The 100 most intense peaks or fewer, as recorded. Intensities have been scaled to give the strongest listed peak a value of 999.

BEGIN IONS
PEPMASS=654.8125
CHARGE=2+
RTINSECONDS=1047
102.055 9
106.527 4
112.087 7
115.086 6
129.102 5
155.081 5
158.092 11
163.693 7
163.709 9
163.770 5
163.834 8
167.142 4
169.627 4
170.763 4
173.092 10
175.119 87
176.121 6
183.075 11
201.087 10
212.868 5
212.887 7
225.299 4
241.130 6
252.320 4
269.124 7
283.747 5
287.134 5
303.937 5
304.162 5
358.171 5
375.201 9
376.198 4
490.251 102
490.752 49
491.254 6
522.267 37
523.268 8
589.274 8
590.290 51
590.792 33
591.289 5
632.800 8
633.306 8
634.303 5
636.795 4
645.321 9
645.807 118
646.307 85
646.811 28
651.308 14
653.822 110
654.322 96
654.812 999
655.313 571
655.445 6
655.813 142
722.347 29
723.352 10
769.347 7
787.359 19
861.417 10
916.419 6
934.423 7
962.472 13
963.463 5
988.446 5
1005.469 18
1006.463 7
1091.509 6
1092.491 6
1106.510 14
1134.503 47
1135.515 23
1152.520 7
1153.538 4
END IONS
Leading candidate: EAETRAEFAER
Confidence: confident
Mods: none
Monoisotopic mass: 1307.6106 Da
Matched intensity: 87%
Cleavages seen: 9 of 10
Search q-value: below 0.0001
Neutral mass: 1307.610 Da
Residues whose order the peaks leave open: T4-R5
Interpreted peaks: a(1) at 102.06; imm. R-NH3 at 112.09; y(1)-NH3 at 158.09; a(2) at 173.09; y(1) at 175.12; y(1) M+1 at 176.12; b(2)-H2O at 183.08; b(2) at 201.09; y(2)-NH3 at 287.13; y(2) at 304.16; y(3)-NH3 at 358.17; y(3) at 375.20; y(8)++ at 490.25; y(8)++ M+1 at 490.75; y(8)++ M+2 at 491.25; y(4) at 522.27; y(4) M+1 at 523.27; y(10)++ at 590.29; y(10)++ M+1 at 590.79; y(10)++ M+2 at 591.29; precursor-H2O++ at 645.81; precursor-H2O++ M+1 at 646.31; precursor-H2O++ M+2 at 646.81; y(5) at 651.31; precursor++ at 654.81; precursor++ M+1 at 655.31; precursor++ M+2 at 655.81; y(6) at 722.35; y(6) M+1 at 723.35; b(7)-H2O at 769.35; b(7) at 787.36; y(7)-NH3 at 861.42; b(8)-H2O at 916.42; b(8) at 934.42; y(8)-NH3 at 962.47; b(9)-NH3 at 988.45; b(9) at 1005.47; y(9)-NH3 at 1091.51; a(10) at 1106.51; b(10) at 1134.50; b(10) M+1 at 1135.52

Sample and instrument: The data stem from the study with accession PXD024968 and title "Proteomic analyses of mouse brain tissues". The sample was prepared from Mus musculus. Protease for the digest: trypsin. The peptide ions were fragmented by HCD; the mass spectrometer was Q Exactive HF.